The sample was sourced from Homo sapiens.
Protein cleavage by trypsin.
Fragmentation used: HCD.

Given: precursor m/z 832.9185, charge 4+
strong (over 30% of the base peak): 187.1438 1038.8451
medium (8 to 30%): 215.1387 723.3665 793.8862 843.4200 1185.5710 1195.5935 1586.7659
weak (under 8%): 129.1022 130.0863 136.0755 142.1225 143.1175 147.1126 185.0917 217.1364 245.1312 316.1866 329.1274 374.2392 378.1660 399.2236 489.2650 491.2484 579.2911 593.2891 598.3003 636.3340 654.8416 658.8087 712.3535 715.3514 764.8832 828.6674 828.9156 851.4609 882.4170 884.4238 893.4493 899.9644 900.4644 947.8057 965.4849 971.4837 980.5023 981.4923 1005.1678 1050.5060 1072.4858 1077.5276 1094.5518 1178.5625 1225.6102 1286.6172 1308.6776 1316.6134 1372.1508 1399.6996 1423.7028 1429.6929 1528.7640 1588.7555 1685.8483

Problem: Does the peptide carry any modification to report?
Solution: No.

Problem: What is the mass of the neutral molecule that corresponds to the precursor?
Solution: Neutral mass: 3327.645 Da; formula: (m/z − 1.00728) × 4.

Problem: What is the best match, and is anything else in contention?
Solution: TITTAYYRGAMGIMLVYDITNEKSFDNIK (99%)

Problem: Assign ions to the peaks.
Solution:
y1-H2O: 129.10
y1-NH3: 130.09
Imm-Y: 136.08
y1: 147.11
a2: 187.14
b2: 215.14
int IM-CO: 217.14
int IM: 245.13
b3: 316.19
y3: 374.24
int VYD: 378.17
b4-H2O: 399.22
y4: 489.27
int LVYD: 491.25
y10(2+): 598.30
y5: 636.33
y11(2+): 654.84
y12(2+): 712.35
y6: 723.37
y13(2+): 793.89
prec-NH3(4+): 828.67
prec-NH3(4+) M+1: 828.92
y14(2+): 843.42
y7: 851.46
y23(3+): 893.45
y15(2+): 899.96
y15(2+) M+1: 900.46
y24(3+): 947.81
y16(2+): 965.48
y25(3+): 971.48
y8: 980.50
y26(3+): 1005.17
y27(3+): 1038.85
y9-NH3: 1077.53
y9: 1094.55
y10-NH3: 1178.56
y10: 1195.59
b12: 1286.62
y11: 1308.68
b13: 1399.70
y12: 1423.70
y13: 1586.77
y14: 1685.85

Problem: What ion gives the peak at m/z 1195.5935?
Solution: The ion at m/z 1195.5935 is y10, corresponding to the last 10 residues (TNEKSFDNIK), charge 1+.

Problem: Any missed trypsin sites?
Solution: It contains 2, located after R8 and K23.

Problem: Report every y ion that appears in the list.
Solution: y1, y3, y4, y5, y6, y7, y8, y9, y10, y11, y12, y13, y14, y15, y16, y23, y24, y25, y26 and y27.

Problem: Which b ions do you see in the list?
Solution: b2, b3, b12 and b13.